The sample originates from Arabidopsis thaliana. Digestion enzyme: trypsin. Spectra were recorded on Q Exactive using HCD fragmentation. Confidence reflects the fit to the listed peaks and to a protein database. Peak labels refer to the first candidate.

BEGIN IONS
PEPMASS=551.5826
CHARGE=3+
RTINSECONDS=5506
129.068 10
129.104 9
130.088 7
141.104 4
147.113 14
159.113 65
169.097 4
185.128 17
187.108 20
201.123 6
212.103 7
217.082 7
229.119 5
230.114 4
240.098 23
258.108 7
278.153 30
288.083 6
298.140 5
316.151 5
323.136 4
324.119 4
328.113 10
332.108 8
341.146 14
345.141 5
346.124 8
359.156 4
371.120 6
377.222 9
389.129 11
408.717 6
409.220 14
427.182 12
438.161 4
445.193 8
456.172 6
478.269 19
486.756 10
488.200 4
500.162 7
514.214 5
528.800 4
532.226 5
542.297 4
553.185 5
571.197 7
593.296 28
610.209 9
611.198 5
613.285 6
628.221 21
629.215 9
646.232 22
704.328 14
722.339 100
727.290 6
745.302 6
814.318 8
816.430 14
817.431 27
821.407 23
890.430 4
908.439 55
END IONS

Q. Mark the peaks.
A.
* 147.113 = y1 +K
* 278.153 = y2 +M
* 377.222 = y3 +V
* 478.269 = y4 +T
* 593.296 = y5 +D
* 722.339 = y6 +E
* 821.407 = y7 +V
* 908.439 = y8 +S
* 258.108 = b2 +EQ
* 359.156 = b3 +T
* 646.232 = b6 +DDG
* 745.302 = b7 +V
* 130.088 = y1-NH3
* 704.328 = y6-H2O
* 890.430 = y8-H2O
* 240.098 = b2-H2O
* 341.146 = b3-H2O
* 456.172 = b4-H2O
* 571.197 = b5-H2O
* 628.221 = b6-H2O
* 727.290 = b7-H2O
* 814.318 = b8-H2O
* 230.114 = a2
* 159.113 = internal VS-CO
* 169.097 = internal VS-H2O
* 187.108 = internal VS
* 201.123 = internal TV
* 217.082 = internal TD
* 229.119 = internal VE
* 288.083 = internal DDG
* 298.140 = internal SVE-H2O
* 316.151 = internal SVE
* 328.113 = internal EDT-H2O
* 332.108 = internal TDD
* 345.141 = internal QTD
* 346.124 = internal EDT
* 389.129 = internal TDDG
* 445.193 = internal VEDT

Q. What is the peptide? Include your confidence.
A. EQTDDGVSVEDTVMK
Probability correct: 0.99
Close rivals: n/a

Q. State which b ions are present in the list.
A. b2, b3, b6 and b7.

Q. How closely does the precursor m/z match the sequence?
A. The theoretical value, m/z 551.5822, yields a relative error of +0.8 ppm.

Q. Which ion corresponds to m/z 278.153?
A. At m/z 278.153 the ion is y2, which denotes the last 2 residues (MK), charge 1+.